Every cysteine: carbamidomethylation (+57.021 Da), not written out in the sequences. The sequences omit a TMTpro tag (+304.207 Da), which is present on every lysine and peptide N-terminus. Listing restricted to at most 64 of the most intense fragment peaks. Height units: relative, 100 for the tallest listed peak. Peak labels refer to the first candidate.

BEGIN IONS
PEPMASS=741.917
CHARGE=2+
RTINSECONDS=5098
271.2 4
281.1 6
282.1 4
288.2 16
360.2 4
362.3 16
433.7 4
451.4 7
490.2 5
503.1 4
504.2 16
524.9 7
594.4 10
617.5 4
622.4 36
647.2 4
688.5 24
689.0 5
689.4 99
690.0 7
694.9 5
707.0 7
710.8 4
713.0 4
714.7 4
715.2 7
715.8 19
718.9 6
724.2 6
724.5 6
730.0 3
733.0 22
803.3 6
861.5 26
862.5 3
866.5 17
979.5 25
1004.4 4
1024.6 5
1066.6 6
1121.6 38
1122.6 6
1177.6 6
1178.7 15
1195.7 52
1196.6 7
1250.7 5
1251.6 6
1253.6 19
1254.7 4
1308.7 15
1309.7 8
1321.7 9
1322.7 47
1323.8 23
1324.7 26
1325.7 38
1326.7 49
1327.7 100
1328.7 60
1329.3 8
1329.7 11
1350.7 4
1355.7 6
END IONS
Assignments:
ion	m/z
b8	1195.7
y9	1121.6
b3	622.4
y7	861.5
b6	979.5
parent-H2O++	733.0
b5	866.5
y2	288.2
b1	362.3
b9	1308.7
a3	594.4
b9 isotope	1309.7
b8 isotope	1196.6
y9 isotope	1122.6
b7	1066.6
b8-H2O	1177.6
y8	1024.6
y2-NH3	271.2
y5	617.5
y7 isotope	862.5
Shortlist:
* GPYPFISELR (confidence 0.99)
Chemical formula: C64[13C]7H108N14[15N]2O18
Bonds covered: 8 of 9
Protein match: DUF676 domain-containing protein (KY5_3666, A0A291QB45)
Protein positions: 90-99
Protein's organism: Streptomyces formicae
Observed mass: 1481.819 Da

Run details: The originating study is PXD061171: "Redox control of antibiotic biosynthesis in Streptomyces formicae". Sample from Streptomyces formicae. Experimental condition: material: whole-cell biomass; medium: SFM agar; time: 5 days growth. The peptides result from digestion with trypsin. Acquisition: CID on Orbitrap Eclipse. MS2 resolution: low (0.5 m/z tolerance).